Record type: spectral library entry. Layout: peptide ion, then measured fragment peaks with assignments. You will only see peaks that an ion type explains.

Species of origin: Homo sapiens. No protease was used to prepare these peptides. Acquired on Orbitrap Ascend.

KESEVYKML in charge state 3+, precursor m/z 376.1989
132.102|24 y1+
136.076|100 imm. Y
240.135|19 b2-H2O+
245.132|11 y2-H2O+
258.145|27 b2+
263.143|34 y2+
391.238|21 y3+
423.207|19 internal YKM
456.209|13 b4-H2O+
474.220|30 b4+
522.274|9 internal VYKM
554.302|21 y4+
Est. probability: 99%

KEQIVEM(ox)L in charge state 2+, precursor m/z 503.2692
132.102|24 y1+
215.139|21 y2-CH4SO+
240.134|19 b2-H2O+
258.145|13 b2+
279.138|40 y2+
299.682|8 b5++
358.144|9 internal VEM(ox)-H2O
364.204|9 b6++
369.176|6 b3-NH3+
371.195|9 internal EQI
376.152|21 internal VEM(ox)
386.204|15 b3+
390.169|21 y3-H2O+
408.180|15 y3+
470.260|7 internal EQIV
481.277|7 b4-H2O+
482.260|7 b4-NH3+
489.237|8 y4-H2O+
499.288|52 b4+
507.244|7 y4+
570.363|10 a5+
580.344|7 b5-H2O+
581.331|14 b5-NH3+
598.355|74 b5+
699.408|8 a6+
709.387|8 b6-H2O+
710.378|11 b6-NH3+
727.401|100 b6+
810.437|23 b7-CH4SO+
813.439|11 y7-CH4SO+
846.437|7 a7+
856.418|10 b7-H2O+
874.434|65 b7+
Est. probability: 99%

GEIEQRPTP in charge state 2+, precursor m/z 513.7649
116.071|18 y1+
159.077|38 a2+
187.072|23 b2+
314.172|9 y3+
412.219|4 y7-NH3++
420.734|9 y7++
453.244|4 y4-NH3+
456.233|5 b8++
470.275|10 y4+
598.333|50 y5+
709.367|8 y6-H2O+
713.352|6 b6+
727.374|100 y6+
840.463|56 y7+
883.469|7 a8+
911.462|32 b8+
1026.523|38 prec+
Est. probability: 99%

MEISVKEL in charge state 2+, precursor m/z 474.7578
132.102|54 y1+
233.096|99 a2+
243.135|28 y2-H2O+
261.091|100 b2+
315.203|7 internal SVK
357.213|10 internal VKE
389.240|58 y3+
428.288|8 internal ISVK
444.245|21 internal SVKE
488.309|21 y4+
557.331|38 y5-H2O+
575.340|51 y5+
670.419|8 y6-H2O+
688.425|90 y6+
817.416|24 b7+
817.464|39 y7+
Est. probability: 99%

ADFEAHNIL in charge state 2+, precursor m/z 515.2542
110.071|11 imm. H
120.081|100 imm. F
132.102|36 y1+
159.077|30 a2+
187.072|24 b2+
323.147|7 internal AHN
334.140|7 b3+
452.187|5 internal EAHN
479.261|6 y4-NH3+
496.288|7 y4+
567.327|10 y5+
696.370|16 y6+
767.312|8 b7-H2O+
785.321|34 b7+
843.437|28 y7+
958.463|11 y8+
Est. probability: 99%